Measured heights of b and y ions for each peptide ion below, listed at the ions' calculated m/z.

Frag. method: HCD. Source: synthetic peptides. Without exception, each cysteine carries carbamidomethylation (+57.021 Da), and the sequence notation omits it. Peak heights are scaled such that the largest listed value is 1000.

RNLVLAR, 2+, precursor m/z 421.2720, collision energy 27
685.436 = 699 = y6
667.425 = 850 = b6
596.388 = 631 = b5
571.393 = 255 = y5
483.304 = 413 = b4
458.309 = 133 = y4
384.235 = 111 = b3
359.240 = 125 = y3
298.698 = 23 = b5++
271.151 = 64 = b2
246.156 = 49 = y2
242.156 = 46 = b4++
175.119 = 1000 = y1

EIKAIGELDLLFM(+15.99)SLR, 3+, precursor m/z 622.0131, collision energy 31
1195.693 = 47 = b11
1082.609 = 173 = b10
1010.534 = 99 = y8
969.525 = 550 = b9
895.507 = 117 = y7
854.498 = 23 = b8
782.423 = 451 = y6
741.414 = 115 = b7
669.339 = 1000 = y5
612.372 = 40 = b6
555.350 = 31 = b5
522.270 = 274 = y4
485.266 = 67 = b9++
448.257 = 40 = y7++
442.266 = 37 = b4
391.715 = 107 = y6++
375.235 = 166 = y3
335.173 = 109 = y5++
288.203 = 45 = y2
243.134 = 25 = b2
175.119 = 73 = y1

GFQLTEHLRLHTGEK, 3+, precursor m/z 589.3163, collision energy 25
810.418 = 87 = b14++
781.426 = 741 = y13++
745.897 = 61 = b13++
717.397 = 1000 = y12++
717.386 = 1000 = b12++
660.855 = 689 = y11++
610.331 = 110 = y10++
571.283 = 95 = y5
545.809 = 75 = y9++
434.225 = 37 = y4
333.156 = 222 = b3
205.097 = 177 = b2
147.113 = 225 = y1